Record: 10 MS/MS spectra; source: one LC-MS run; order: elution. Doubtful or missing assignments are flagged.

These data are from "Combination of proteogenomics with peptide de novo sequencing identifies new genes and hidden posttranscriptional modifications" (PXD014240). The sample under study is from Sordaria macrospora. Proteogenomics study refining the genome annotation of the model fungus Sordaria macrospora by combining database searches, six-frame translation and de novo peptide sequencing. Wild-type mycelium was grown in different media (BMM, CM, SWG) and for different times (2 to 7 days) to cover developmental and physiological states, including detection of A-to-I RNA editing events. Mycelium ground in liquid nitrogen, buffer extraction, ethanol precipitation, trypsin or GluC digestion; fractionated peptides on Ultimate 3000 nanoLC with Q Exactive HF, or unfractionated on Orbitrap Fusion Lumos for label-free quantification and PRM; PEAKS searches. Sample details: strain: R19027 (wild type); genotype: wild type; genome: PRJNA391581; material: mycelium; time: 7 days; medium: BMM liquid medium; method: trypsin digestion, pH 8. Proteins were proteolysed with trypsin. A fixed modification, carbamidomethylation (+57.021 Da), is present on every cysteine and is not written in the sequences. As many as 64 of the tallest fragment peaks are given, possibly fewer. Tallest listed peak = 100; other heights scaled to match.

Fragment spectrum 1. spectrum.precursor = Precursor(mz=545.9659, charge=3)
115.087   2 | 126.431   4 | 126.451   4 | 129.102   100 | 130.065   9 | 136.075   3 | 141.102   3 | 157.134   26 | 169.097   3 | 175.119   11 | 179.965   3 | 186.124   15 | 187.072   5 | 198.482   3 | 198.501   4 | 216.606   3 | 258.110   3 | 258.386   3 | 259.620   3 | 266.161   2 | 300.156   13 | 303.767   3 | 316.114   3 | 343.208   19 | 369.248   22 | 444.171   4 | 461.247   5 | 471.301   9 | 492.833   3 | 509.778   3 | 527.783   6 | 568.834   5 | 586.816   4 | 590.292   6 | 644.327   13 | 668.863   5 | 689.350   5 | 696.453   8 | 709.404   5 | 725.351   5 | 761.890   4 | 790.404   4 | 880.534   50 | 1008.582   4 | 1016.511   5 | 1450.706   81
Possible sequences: {"LADAEGAQPSPAKRPK": "90%"}
Chemical formula: C70H118N22O23
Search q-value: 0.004
From protein: Transcription initiation factor TFIID subunit 8 (SMACR_07640, A0A8S8ZT80)
Protein's organism: Sordaria macrospora
Observed mass: 1634.876 Da
Peak labels:
129.10: y1-H2O
880.53: y8
157.13: a2
300.16: b3
696.45: y6
568.83: y11 2+
668.86: y13 2+
761.89: y15 2+
1008.58: y9
258.11: ADA internal
316.11: DAE internal

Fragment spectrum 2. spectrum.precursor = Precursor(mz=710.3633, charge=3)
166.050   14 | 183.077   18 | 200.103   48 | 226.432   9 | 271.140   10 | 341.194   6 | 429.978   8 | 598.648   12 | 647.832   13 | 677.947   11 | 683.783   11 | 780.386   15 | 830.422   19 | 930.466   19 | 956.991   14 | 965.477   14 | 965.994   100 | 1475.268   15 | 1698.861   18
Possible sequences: {"AQASIVHEHGSEELKTAHGK": "60%"}
Observed mass: 2128.068 Da
Peak labels:
200.10: b2
183.08: b2-NH3
780.39: y14 2+
956.99: y18-NH3 2+
271.14: b3
341.19: y3

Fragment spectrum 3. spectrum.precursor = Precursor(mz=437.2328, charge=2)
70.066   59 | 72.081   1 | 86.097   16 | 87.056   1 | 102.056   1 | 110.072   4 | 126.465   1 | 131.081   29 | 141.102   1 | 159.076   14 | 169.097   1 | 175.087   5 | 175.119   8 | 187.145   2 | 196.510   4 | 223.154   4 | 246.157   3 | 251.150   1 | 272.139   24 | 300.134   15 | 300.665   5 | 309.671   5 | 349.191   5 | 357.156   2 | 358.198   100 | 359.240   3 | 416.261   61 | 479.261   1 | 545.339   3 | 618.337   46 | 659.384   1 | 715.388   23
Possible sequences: none found
Observed mass: 872.451 Da

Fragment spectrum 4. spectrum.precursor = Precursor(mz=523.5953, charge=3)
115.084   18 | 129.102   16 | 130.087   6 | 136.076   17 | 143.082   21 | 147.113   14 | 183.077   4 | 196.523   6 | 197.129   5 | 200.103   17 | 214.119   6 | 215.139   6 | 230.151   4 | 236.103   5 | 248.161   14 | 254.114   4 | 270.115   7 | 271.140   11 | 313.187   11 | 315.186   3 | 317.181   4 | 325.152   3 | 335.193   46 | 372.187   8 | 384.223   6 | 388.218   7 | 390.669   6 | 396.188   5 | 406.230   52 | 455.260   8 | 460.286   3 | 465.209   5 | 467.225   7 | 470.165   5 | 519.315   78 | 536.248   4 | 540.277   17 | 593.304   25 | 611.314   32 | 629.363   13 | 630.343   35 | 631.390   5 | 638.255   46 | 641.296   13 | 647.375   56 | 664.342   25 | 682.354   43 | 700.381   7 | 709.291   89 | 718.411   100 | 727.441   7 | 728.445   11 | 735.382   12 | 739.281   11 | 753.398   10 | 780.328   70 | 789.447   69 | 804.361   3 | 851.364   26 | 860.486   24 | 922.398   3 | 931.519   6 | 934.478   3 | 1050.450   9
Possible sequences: unidentified
Observed mass: 1567.764 Da

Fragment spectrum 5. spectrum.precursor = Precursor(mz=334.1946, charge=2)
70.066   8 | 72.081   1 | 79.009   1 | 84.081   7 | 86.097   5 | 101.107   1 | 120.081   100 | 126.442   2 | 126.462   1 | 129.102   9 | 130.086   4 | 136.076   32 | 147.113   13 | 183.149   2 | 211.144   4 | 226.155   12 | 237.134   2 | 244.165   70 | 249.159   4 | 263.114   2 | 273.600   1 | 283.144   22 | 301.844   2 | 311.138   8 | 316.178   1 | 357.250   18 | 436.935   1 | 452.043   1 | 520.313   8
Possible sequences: not identified
Observed mass: 666.375 Da

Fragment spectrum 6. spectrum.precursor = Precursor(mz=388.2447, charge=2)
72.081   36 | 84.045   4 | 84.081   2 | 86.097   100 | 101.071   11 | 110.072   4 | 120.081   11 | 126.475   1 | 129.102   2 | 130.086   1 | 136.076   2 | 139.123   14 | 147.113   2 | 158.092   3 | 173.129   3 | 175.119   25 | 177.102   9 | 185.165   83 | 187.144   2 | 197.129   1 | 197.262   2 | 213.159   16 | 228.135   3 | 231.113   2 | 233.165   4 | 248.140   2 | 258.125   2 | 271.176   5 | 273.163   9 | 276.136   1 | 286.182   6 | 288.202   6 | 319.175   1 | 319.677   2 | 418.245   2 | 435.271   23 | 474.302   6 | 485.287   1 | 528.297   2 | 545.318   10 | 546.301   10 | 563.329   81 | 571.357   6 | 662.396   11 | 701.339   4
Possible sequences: unidentified
Observed mass: 774.475 Da

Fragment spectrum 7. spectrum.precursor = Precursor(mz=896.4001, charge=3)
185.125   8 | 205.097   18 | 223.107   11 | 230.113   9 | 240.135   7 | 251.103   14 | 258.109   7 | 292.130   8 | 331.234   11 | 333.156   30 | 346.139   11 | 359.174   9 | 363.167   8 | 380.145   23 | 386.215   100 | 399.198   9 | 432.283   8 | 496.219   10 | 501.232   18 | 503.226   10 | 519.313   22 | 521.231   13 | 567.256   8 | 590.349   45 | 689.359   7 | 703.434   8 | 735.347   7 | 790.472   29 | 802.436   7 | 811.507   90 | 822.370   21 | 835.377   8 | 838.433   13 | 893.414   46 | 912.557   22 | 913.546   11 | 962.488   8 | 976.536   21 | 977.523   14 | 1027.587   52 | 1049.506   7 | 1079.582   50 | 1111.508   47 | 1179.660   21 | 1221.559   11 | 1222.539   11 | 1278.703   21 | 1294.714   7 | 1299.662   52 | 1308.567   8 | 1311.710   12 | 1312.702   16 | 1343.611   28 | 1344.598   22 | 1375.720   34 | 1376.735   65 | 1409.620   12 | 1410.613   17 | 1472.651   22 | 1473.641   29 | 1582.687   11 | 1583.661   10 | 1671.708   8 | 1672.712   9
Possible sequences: unassigned
Observed mass: 2686.178 Da

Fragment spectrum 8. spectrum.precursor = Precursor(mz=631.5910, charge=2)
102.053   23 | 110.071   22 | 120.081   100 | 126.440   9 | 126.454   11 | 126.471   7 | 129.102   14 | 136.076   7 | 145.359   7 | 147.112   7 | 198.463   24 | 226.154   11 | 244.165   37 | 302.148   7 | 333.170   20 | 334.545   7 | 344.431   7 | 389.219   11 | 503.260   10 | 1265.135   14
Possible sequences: none found
Observed mass: 1261.167 Da

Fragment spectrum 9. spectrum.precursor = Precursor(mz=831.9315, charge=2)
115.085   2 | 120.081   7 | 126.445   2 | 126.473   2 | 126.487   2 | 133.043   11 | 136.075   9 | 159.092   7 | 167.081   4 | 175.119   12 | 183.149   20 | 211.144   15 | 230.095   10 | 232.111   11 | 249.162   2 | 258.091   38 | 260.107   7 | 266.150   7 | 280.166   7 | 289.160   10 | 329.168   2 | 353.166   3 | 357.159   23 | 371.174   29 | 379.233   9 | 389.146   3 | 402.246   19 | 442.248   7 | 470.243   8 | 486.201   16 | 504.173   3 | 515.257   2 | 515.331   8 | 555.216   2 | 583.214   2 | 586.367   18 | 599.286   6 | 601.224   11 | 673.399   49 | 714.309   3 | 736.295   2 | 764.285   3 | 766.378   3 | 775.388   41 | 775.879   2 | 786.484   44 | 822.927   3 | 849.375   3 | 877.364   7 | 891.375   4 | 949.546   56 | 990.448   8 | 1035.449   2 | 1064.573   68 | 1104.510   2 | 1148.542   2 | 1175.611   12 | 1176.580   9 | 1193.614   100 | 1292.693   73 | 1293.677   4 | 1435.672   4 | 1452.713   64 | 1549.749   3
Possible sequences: no confident match
Observed mass: 1661.848 Da

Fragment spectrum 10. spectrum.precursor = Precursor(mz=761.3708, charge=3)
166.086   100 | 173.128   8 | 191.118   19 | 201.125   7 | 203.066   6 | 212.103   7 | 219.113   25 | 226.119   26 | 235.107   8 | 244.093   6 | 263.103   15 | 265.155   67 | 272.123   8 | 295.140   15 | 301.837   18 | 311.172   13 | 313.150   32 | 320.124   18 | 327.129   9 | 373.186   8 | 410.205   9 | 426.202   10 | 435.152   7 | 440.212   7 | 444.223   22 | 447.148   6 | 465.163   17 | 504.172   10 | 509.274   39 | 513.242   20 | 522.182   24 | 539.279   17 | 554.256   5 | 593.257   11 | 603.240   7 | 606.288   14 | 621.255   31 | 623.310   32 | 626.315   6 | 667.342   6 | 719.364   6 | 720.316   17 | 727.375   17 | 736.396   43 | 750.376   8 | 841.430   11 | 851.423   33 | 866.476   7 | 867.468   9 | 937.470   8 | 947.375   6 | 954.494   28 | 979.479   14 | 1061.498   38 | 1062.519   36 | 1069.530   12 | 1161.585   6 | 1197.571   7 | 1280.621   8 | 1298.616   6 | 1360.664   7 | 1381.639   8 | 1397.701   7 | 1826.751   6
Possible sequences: no reliable match
Observed mass: 2281.091 Da